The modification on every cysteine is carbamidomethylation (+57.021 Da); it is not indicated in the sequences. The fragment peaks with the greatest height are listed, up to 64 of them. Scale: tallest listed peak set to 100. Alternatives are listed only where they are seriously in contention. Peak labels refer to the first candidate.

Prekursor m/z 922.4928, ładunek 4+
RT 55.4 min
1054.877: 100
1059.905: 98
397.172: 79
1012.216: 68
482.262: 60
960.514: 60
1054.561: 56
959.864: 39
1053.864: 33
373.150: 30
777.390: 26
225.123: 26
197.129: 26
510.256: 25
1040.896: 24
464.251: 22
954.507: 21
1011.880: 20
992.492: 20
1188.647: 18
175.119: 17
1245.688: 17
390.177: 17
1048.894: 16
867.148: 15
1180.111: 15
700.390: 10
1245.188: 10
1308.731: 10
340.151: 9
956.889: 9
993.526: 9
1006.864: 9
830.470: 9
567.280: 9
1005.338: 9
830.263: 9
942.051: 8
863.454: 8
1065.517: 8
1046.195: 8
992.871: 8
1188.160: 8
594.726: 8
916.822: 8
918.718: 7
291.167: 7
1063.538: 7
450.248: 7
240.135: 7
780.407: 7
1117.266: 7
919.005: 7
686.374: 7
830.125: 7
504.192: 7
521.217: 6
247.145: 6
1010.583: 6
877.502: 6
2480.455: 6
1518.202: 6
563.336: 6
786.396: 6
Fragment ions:
* 175.119 = y1
* 197.129 = a2
* 225.123 = b2
* 340.151 = b3
* 390.177 = internal NFQ
* 397.172 = b4
* 482.262 = a5
* 510.256 = b5
* 567.280 = b6
* 830.125 = y20(3+)
* 877.502 = y7
* 959.864 = y23(3+)
* 992.871 = y24(3+)
* 1011.880 = y25(3+)
* 1012.216 = y25(3+) isotope
* 1040.896 = y26(3+)
* 1059.905 = y27(3+)
* 1188.160 = y19(2+)
* 1308.731 = y21(2+)
Peptide: [-17.0265]-QIDGIGSGVNFQLNNQHKFNILILYSTTRKER
Confidence in the match: 0.90
Other possibilities: none found
Modified residues: cyclisation to pyroglutamate on the N-terminus; Formula: C164H260N48O49; Monoisotopic mass: 3685.9329 Da; Precursor error: +2.5 ppm; Backbone bonds with an ion: 13 of 31; Observed mass: 3685.942 Da; Residues the ladder does not order: Q1-I2, N10-F11, N14-Y25, S26-E31

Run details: The biological material was derived from Homo sapiens. Protein digestion was performed with trypsin. The spectra were recorded with HCD fragmentation.